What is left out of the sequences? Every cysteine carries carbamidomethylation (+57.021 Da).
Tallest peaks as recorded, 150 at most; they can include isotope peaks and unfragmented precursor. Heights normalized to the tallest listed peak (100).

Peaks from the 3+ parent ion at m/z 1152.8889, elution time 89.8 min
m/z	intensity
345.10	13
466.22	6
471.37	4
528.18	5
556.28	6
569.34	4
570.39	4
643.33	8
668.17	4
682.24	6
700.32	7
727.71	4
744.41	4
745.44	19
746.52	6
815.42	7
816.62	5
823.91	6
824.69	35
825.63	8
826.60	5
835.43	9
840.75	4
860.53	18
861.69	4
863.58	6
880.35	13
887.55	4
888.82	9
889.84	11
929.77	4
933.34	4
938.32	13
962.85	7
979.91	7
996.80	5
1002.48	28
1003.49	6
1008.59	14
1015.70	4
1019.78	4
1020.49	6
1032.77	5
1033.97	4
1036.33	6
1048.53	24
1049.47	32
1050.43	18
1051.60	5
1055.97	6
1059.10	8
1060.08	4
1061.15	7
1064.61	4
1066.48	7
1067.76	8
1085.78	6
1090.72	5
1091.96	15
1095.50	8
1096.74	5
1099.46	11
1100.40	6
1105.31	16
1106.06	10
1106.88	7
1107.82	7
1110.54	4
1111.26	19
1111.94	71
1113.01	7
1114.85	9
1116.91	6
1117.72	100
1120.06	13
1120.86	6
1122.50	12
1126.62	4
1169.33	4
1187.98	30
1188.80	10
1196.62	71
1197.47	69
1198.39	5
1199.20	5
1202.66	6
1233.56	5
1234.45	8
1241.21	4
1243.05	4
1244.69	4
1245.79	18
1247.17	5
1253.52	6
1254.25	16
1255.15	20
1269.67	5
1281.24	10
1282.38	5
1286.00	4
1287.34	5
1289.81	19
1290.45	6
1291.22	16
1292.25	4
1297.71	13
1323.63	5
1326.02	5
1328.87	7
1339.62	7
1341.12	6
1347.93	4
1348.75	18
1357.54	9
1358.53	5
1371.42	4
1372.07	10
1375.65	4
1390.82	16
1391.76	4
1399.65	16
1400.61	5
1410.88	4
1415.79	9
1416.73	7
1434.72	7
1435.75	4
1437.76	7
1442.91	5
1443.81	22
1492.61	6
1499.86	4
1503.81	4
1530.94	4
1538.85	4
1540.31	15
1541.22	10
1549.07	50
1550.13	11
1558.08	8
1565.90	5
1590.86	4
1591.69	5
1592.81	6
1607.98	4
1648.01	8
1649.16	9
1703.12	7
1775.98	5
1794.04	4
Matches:
- QFCHSGYANGFALKVEPSQFGRDDTALN[+0.9840]GIR [strong]
Intensity explained: 18% | Source protein: Vitelline membrane outer layer protein 1 (VMO1, P41366) | Location: 44-74 | Taxon: Gallus gallus | Neutral mass: 3455.645 Da | Order not fixed by the main ion series: Q1-S5, G6-Y7, A8-N9, F11-A12, P17-D23, T25-N28, G29-R31
Ions assigned: 345.10 = y3, 745.44 = y7, 746.52 = y7 isotope, 824.69 = y15++, 860.53 = y8, 861.69 = y8 isotope, 880.35 = b7, 888.82 = y16++, 938.32 = y17++, 1002.48 = y18++, 1048.53 = b9-NH3, 1059.10 = y19++, 1122.50 = b10, 1196.62 = y22++, 1399.65 = y26++

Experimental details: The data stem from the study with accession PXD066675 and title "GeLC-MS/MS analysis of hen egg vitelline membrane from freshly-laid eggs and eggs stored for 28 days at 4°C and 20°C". Organism: Gallus gallus. Digest: trypsin. Measurements were performed with LTQ Orbitrap Velos as the instrument. Expect fragment mass errors of up to 0.5 m/z.